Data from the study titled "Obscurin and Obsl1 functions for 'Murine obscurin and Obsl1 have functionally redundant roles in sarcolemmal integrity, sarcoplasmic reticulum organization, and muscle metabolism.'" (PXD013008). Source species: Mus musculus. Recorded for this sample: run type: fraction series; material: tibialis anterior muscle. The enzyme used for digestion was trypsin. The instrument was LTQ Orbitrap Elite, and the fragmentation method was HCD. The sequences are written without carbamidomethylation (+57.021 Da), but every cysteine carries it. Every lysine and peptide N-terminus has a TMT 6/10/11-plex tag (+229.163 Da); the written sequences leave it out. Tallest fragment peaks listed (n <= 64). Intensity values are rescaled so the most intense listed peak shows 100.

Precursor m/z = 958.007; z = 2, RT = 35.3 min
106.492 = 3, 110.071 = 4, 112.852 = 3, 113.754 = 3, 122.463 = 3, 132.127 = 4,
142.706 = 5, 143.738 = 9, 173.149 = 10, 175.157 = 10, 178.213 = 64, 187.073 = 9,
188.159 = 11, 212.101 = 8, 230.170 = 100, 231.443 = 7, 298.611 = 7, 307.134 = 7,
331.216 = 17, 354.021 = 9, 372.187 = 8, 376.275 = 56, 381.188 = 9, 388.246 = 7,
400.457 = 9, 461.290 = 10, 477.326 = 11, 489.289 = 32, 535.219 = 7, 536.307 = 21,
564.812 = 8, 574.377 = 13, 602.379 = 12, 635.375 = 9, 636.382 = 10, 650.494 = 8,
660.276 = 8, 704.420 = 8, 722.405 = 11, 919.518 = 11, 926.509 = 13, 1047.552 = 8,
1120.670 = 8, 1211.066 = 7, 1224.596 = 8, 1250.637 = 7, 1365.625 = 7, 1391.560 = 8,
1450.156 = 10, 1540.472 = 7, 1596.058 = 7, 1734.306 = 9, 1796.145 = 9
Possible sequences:
  TGTLTTNQM[Oxidation]SVCK, probability 99%
Mods: oxidation on M9 | Molecular formula: C73[13C]8H141N19[15N]2O27S2 | Calculated mass: 1913.9956 Da | Explained intensity: 44% | Cleavages seen: 8 of 12 | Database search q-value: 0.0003 | Source protein: Sarcoplasmic/endoplasmic reticulum calcium ATPase 1 (Atp2a1, Q8R429) | Organism: Mus musculus | Observed mass: 1913.999 Da
Peak identities:
- cleaved tag, 230.17
- b1, 331.22
- y1, 376.28
- b2, 388.25
- a3, 461.29
- b3, 489.29
- y2, 536.31
- a4, 574.38
- b4, 602.38
- y3, 635.38
- y4, 722.41
- y7-CH4SO, 1047.55